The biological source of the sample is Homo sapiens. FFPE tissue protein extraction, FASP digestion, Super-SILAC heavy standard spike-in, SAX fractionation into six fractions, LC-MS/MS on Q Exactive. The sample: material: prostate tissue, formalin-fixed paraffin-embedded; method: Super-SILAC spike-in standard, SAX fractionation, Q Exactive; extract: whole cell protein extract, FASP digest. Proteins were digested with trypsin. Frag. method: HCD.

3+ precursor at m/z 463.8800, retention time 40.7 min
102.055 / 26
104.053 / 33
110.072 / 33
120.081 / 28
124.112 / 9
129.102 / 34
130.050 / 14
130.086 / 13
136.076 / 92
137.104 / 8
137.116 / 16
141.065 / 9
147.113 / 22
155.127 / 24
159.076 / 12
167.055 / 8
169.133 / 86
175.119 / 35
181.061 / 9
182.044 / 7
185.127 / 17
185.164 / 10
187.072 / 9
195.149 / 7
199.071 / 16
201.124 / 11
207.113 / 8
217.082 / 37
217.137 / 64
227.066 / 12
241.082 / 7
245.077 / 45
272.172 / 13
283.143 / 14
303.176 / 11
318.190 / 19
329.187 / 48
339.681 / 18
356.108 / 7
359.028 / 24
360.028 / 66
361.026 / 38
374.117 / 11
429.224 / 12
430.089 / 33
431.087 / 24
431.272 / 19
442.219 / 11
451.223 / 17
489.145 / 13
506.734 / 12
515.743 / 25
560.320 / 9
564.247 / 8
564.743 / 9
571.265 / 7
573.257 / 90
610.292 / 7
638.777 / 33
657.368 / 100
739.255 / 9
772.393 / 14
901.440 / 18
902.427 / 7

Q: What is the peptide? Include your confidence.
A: IMN[Deamidated]EEDPEKQR (99%)

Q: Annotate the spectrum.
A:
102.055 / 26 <immonium E>
104.053 / 33 <immonium M>
110.072 / 33 <n/a>
120.081 / 28 <n/a>
124.112 / 9 <n/a>
129.102 / 34 <n/a>
130.050 / 14 <n/a>
130.086 / 13 <n/a>
136.076 / 92 <n/a>
137.104 / 8 <n/a>
137.116 / 16 <n/a>
141.065 / 9 <n/a>
147.113 / 22 <n/a>
155.127 / 24 <n/a>
159.076 / 12 <n/a>
167.055 / 8 <n/a>
169.133 / 86 <n/a>
175.119 / 35 <y1>
181.061 / 9 <n/a>
182.044 / 7 <n/a>
185.127 / 17 <n/a>
185.164 / 10 <n/a>
187.072 / 9 <n/a>
195.149 / 7 <n/a>
199.071 / 16 <n/a>
201.124 / 11 <n/a>
207.113 / 8 <n/a>
217.082 / 37 <n/a>
217.137 / 64 <a2>
227.066 / 12 <n/a>
241.082 / 7 <n/a>
245.077 / 45 <n/a>
272.172 / 13 <n/a>
283.143 / 14 <n/a>
303.176 / 11 <y2>
318.190 / 19 <n/a>
329.187 / 48 <y5(2+)>
339.681 / 18 <n/a>
356.108 / 7 <int. N[Deamidated]EE-18>
359.028 / 24 <n/a>
360.028 / 66 <n/a>
361.026 / 38 <n/a>
374.117 / 11 <int. N[Deamidated]EE>
429.224 / 12 <n/a>
430.089 / 33 <n/a>
431.087 / 24 <n/a>
431.272 / 19 <y3>
442.219 / 11 <y7-18(2+)>
451.223 / 17 <y7(2+)>
489.145 / 13 <int. N[Deamidated]EED>
506.734 / 12 <y8-18(2+)>
515.743 / 25 <y8(2+)>
560.320 / 9 <y4>
564.247 / 8 <y9-18(2+)>
564.743 / 9 <y9-17(2+)>
571.265 / 7 <n/a>
573.257 / 90 <y9(2+)>
610.292 / 7 <n/a>
638.777 / 33 <y10(2+)>
657.368 / 100 <y5>
739.255 / 9 <n/a>
772.393 / 14 <y6>
901.440 / 18 <y7>
902.427 / 7 <n/a>

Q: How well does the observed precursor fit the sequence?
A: From the calculated m/z, 463.8820, an error of -4.3 ppm follows.

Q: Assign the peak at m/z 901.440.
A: Assignment for m/z 901.440: y7, i.e. the last 7 residues (EDPEKQR), charge 1+.

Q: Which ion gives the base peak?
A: The peak at m/z 657.368 is assigned to y5, which represents the last 5 residues (PEKQR), charge 1+.